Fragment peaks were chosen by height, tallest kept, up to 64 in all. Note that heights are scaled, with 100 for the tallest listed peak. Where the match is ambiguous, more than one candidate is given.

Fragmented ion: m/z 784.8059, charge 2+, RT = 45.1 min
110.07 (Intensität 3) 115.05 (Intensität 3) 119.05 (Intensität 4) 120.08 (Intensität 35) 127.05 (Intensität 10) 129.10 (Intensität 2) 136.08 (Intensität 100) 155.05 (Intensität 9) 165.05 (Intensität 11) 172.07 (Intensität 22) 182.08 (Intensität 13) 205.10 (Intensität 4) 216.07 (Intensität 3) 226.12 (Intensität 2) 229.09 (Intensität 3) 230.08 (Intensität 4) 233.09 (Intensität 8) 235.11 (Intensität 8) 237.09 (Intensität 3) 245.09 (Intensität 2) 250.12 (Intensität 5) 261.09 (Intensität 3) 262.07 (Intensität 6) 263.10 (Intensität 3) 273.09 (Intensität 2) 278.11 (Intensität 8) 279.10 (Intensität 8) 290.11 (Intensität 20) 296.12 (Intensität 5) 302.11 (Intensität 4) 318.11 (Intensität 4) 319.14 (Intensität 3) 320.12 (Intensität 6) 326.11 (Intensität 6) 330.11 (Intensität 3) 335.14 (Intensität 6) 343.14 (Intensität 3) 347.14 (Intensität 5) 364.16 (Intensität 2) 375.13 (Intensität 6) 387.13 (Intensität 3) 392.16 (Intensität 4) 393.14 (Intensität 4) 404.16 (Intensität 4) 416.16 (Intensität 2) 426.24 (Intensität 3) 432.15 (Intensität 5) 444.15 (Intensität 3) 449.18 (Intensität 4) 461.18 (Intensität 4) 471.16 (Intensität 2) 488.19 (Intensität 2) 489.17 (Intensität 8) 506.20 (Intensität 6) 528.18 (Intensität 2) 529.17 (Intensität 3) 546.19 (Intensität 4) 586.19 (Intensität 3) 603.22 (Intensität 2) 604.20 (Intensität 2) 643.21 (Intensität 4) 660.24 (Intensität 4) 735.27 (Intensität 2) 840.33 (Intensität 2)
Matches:
* GNYGGGGNYNDFGNY (98%)
Modified residues: none
Bond coverage: 8 of 14
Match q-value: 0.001
Protein match: Heterogeneous nuclear ribonucleoprotein A3 (HNRNPA3, P51991)
Stretches of unproven order: G1-N2, G7-Y9, N10-G13
Annotation:
  115.05 internal GG
  120.08 Imm-F
  136.08 Imm-Y
  155.05 b2-NH3
  172.07 b2
  182.08 y1
  205.10 internal FG
  229.09 internal GGN
  230.08 internal ND
  235.11 internal DF-CO
  263.10 internal DF
  278.11 y2-H2O
  279.10 y2-NH3
  296.12 y2
  318.11 b3-NH3
  319.14 internal FGN
  320.12 internal DFG
  335.14 b3
  364.16 a4
  375.13 b4-NH3
  392.16 b4
  393.14 internal YND
  432.15 b5-NH3
  449.18 b5
  488.19 b6-H2O
  489.17 b6-NH3
  506.20 b6
  546.19 b7-NH3
  660.24 b8-NH3
  840.33 b9

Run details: organism=Homo sapiens. No protease was used to prepare these peptides. The peptides were measured on orbitrap.